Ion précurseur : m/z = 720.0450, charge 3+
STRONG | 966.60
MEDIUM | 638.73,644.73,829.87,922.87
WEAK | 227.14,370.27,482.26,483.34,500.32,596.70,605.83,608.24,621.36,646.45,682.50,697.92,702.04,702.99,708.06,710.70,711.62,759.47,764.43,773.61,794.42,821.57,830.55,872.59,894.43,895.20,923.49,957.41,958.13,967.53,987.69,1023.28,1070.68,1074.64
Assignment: ILSGELDSQTGHVSLGK(+8)NER(+10)
Probability correct: 99%
Modified residues: a heavy SILAC label on K17 and a heavy SILAC label on R20; Molecular formula: C77[13C]12H150N22[15N]6O33; Theoretical neutral mass: 2157.1145 Da; Precursor error: -0.6 ppm; Intensity explained: 69%; Source protein: ABC transporter ATP-binding protein (NWMN_1303, A0A0H3KCP0); Residues: 46-65; Neutral mass: 2157.113 Da
Ions assigned: {"638.73": "y18-H2O+++", "644.73": "y18+++", "682.50": "y19+++", "773.61": "y14++", "829.87": "y15++", "894.43": "y16++", "922.87": "y17++ or b18++", "957.41": "y18-H2O++", "966.60": "y18++", "987.69": "b19++", "1023.28": "y19++"}

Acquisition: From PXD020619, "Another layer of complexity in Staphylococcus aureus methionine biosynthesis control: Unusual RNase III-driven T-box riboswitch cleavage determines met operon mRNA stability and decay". The sample was obtained from Staphylococcus aureus subsp. aureus str. Newman. Sample details: strain: Newman; material: cells; medium: chemically defined medium without methionine; treatment: methionine addition after methionine deprivation; dose: 10 mM methionine. Digestion enzyme: trypsin. Expect fragment mass errors of up to 0.5 m/z.